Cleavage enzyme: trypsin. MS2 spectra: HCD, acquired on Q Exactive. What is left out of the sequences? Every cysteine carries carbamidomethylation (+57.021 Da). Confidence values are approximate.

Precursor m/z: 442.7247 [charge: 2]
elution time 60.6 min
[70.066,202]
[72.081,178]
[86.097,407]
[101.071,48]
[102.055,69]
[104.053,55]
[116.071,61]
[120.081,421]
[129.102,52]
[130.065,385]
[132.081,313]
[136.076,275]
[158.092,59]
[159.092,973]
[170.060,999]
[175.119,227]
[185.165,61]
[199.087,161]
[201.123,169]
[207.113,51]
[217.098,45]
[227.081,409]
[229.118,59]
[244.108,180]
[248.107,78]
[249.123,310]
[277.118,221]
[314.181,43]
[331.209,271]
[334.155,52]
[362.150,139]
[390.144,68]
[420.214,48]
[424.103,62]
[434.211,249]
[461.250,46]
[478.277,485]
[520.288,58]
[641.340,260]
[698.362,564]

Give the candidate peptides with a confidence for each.
WGYFGVR
Confidence: very high, 99%

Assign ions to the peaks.
72.081 -> immonium V, 120.081 -> immonium F, 136.076 -> immonium Y, 158.092 -> y1-NH3, 159.092 -> immonium W, 175.119 -> y1, 244.108 -> b2, 314.181 -> y3-NH3, 331.209 -> y3, 434.211 -> precursor-NH3^2+, 461.250 -> y4-NH3, 478.277 -> y4, 641.340 -> y5, 698.362 -> y6

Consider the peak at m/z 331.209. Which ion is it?
The peak at m/z 331.209 is the ion y3, which here means the last 3 residues (GVR), charge 1+.

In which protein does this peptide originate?
Uncharacterized protein (PLOB_00015851, A0ABN8R918), residues 346 to 352.

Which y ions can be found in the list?
y1, y3, y4, y5 and y6.

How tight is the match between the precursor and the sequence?
The calculated m/z is 442.7243, so the error is +0.9 ppm.